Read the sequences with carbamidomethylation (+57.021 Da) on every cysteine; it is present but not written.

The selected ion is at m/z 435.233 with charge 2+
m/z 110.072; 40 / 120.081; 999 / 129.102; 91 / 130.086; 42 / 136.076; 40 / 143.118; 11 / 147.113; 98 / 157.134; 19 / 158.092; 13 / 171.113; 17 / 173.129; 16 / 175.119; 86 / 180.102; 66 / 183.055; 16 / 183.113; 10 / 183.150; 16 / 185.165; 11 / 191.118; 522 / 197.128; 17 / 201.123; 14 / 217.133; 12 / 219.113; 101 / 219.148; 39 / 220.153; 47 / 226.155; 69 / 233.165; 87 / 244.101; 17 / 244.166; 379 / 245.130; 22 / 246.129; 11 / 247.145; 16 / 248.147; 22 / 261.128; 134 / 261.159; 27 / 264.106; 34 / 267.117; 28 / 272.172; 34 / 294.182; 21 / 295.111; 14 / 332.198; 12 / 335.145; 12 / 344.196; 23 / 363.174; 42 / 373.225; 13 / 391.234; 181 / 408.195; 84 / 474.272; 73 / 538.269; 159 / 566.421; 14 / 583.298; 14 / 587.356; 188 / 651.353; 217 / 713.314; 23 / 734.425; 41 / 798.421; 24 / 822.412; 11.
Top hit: AFIM[Oxidation]FPK
Confidence: 99%
Other possibilities: -
Elemental formula: C43H64N8O9S; Bond coverage: 6 of 6; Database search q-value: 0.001
Matched peaks: 120.08 (immonium F), 129.10 (y1-H2O), 130.09 (y1-NH3), 147.11 (y1), 191.12 (a2), 217.13 (int(FP-CO)), 219.11 (b2), 226.16 (y2-H2O), 233.17 (int(FI-CO)), 244.17 (y2), 245.13 (int(FP)), 261.13 (y4-NH3^2), 261.16 (int(FI)), 267.12 (int(M[Oxidation]F-CO)), 295.11 (int(M[Oxidation]F)), 332.20 (b3), 373.23 (y3-H2O), 391.23 (y3), 408.20 (int(FIM[Oxidation])), 474.27 (y4-CH4SO), 538.27 (y4), 587.36 (y5-CH4SO), 651.35 (y5), 734.43 (y6-CH4SO), 798.42 (y6)

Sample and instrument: The study covers Spodoptera frugiperda and Trichoplusia ni. Experimental condition: strain: Sf21; material: cells; extract: tryptic peptides, high pH reversed-phase prefractionated; method: MaxQuant Andromeda peak list, HCD FTMS. Digest: trypsin. Charge deconvolution was applied to those fragments whose charge was readable.